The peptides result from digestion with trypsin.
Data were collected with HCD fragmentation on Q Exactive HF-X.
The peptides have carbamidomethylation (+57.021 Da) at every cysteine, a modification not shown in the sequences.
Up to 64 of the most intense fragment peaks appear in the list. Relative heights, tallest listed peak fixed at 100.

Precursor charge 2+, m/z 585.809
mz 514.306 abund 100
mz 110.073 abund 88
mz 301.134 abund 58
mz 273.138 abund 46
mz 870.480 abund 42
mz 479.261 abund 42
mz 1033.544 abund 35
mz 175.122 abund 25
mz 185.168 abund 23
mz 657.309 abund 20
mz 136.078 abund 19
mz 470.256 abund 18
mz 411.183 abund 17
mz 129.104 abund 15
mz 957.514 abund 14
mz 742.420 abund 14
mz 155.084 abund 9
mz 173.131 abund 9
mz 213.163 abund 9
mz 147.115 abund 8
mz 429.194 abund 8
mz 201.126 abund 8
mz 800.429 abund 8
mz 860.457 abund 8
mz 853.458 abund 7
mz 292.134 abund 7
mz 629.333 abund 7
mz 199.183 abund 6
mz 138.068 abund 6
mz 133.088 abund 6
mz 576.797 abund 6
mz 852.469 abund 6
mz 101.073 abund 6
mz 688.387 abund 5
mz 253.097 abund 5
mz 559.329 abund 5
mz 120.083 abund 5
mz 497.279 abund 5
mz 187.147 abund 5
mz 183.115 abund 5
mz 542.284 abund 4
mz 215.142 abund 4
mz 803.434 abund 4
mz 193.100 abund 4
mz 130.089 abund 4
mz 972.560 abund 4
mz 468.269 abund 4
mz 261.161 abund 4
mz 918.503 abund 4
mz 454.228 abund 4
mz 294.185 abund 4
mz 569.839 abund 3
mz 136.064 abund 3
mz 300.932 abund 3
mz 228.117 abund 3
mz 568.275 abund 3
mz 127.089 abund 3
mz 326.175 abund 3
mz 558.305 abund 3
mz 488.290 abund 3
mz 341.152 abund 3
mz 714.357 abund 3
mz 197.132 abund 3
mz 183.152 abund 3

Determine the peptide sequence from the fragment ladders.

At charge 2+, a precursor m/z of 585.809 gives a neutral mass of 1169.603 Da.

y ladder from the C-terminus, baseline water + proton = 19.018:
y1 175.122: +156.104 = R
y? 514.306: +339.184 = a stretch that the mass alone does not identify
y? 629.333: +115.027 = D
y? 742.420: +113.087 = L/I
y? 870.480: +128.060 = Q
y? 1033.544: +163.064 = Y
Last y ion to whole peptide (MH+): 137.07 = H

The b series goes from the N-terminus, and its starting value is a proton (1.007):
b2 301.134: +300.127 = a gap, perhaps H + Y, or N + W
b3 429.194: +128.060 = Q
b4 542.284: +113.090 = L/I
b5 657.309: +115.025 = D

Partial sequence: HYQLD(339.184 Da)R. Mass does not tell L from I, so L stands for either.

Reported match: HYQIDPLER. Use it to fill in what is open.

- PLE: calculated 339.179, observed 339.184
The peptide's calculated mass is 1169.583 Da.

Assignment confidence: 0.99
Ions assigned:
m/z 514.306: y4
m/z 110.073: Imm-H
m/z 301.134: b2
m/z 273.138: a2
m/z 870.480: y7
m/z 1033.544: y8
m/z 175.122: y1
m/z 657.309: b5
m/z 136.078: Imm-Y
m/z 411.183: b3-H2O
m/z 742.420: y6
m/z 429.194: b3
m/z 853.458: y7-NH3
m/z 292.134: int. YQ
m/z 629.333: y5
m/z 576.797: parent-H2O 2+
m/z 852.469: y7-H2O
m/z 101.073: Imm-Q
m/z 497.279: y4-NH3
m/z 542.284: b4
m/z 326.175: int. IDP